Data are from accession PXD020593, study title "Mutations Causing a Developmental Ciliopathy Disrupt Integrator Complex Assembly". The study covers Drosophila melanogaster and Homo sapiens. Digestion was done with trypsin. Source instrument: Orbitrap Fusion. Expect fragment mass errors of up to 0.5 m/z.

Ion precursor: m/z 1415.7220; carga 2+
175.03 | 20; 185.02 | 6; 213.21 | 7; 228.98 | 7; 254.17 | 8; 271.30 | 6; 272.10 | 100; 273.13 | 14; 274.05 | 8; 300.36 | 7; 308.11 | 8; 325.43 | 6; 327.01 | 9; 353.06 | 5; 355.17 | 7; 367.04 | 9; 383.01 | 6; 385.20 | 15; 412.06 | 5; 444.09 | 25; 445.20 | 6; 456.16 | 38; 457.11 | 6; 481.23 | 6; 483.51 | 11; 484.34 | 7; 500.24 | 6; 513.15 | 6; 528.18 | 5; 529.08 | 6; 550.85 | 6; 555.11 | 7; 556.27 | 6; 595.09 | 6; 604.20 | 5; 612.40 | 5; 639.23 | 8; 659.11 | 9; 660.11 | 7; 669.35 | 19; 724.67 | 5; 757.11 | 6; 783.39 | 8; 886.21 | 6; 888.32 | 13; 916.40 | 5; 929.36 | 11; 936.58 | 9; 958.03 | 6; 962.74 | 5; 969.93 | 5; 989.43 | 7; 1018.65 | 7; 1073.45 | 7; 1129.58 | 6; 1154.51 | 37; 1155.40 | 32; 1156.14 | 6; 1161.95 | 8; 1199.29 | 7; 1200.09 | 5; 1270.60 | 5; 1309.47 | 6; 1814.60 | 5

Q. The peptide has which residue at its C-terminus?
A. Arginine, R.

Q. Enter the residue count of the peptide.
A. Its length is 25 residues.

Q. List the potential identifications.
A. LVSALQQDYSAQDQEPQFLNVAIPR
Probability: 0.99
Next best: none found

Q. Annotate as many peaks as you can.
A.
y1: 175.03
a2: 185.02
b2: 213.21
y2-18: 254.17
y2 or a3: 272.10
b4-18: 353.06
y3-18: 367.04
y3: 385.20
y4: 456.16
y4 isotope: 457.11
b6: 612.40
y6: 669.35
y8: 929.36
y10: 1154.51
y10 isotope: 1155.40
y23^2+: 1309.47

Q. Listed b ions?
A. b2 and b6.

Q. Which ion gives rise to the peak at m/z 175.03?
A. The signal at m/z 175.03 is annotated y1: the last residue (R), charge 1+.